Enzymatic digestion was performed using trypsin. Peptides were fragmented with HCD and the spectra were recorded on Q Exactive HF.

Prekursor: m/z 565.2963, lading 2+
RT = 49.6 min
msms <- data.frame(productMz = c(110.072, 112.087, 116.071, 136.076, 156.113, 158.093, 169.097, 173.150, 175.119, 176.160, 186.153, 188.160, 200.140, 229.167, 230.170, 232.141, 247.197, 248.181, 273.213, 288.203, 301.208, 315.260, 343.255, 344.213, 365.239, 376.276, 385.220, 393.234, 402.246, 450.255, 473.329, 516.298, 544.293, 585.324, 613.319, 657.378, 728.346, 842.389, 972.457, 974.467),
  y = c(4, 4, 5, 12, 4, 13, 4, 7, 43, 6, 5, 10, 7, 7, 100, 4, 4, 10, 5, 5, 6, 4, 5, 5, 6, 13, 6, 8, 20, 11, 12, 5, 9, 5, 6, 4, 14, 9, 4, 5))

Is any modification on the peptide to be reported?
Yes, it is modified: a TMT 6/10/11-plex tag on the N-terminus.

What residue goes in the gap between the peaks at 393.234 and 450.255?
They sit 57.021 apart, and that matches glycine (G) (residue mass 57.021).

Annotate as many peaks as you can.
175.119 = y1 +R; 288.203 = y2 +I; 402.246 = y3 +N; 393.234 = b1 +(+229.16)-Y; 450.255 = b2 +G; 613.319 = b3 +Y; 728.346 = b4 +D; 842.389 = b5 +N; 158.093 = y1-NH3; 385.220 = y3-NH3; 365.239 = a1; 585.324 = a3; 112.087 = R-NH3 immonium; 136.076 = Y immonium; 230.170 = intact tag

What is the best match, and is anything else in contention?
(+229.16)-YGYDNIR
P(correct): 0.99
Runners-up: nothing close